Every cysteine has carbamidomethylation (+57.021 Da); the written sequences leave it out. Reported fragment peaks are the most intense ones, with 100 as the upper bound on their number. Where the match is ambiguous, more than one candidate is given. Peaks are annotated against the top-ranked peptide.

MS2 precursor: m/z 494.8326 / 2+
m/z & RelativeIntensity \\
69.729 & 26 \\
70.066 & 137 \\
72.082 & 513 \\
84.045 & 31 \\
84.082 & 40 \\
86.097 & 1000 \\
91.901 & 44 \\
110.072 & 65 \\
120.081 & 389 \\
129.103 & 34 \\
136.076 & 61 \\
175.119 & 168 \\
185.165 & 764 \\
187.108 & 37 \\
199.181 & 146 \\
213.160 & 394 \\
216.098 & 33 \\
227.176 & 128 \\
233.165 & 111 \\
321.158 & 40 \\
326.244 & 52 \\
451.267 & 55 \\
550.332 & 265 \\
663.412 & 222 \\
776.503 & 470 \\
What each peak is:
72.082 → imm V
86.097 → imm L/I
136.076 → imm Y
175.119 → y1
185.165 → a2
199.181 → internal IL-CO
213.160 → b2
227.176 → internal IL
321.158 → y2-NH3
326.244 → b3
451.267 → y3
550.332 → y4
776.503 → y6
Candidate peptides: {"VILLVLYR": "99%"}
Modified residues: none | Mass error: +2.6 ppm | From protein: Structure-specific endonuclease subunit MUS81 (MUS81, Q96NY9) | Residues: 140-147 | Neutral mass: 987.651 Da

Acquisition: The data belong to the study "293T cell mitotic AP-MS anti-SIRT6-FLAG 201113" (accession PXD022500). The sample was sourced from Homo sapiens. Sample conditions: strain: HEK293T; material: cells; treatment: paclitaxel (mitotic arrest); time: mitosis; medium: DMEM with 10% fetal bovine serum; extract: anti-FLAG immunoprecipitation, in-gel digest. Peptides were generated by digestion with trypsin. Instrument: Q Exactive HF; fragmentation: HCD.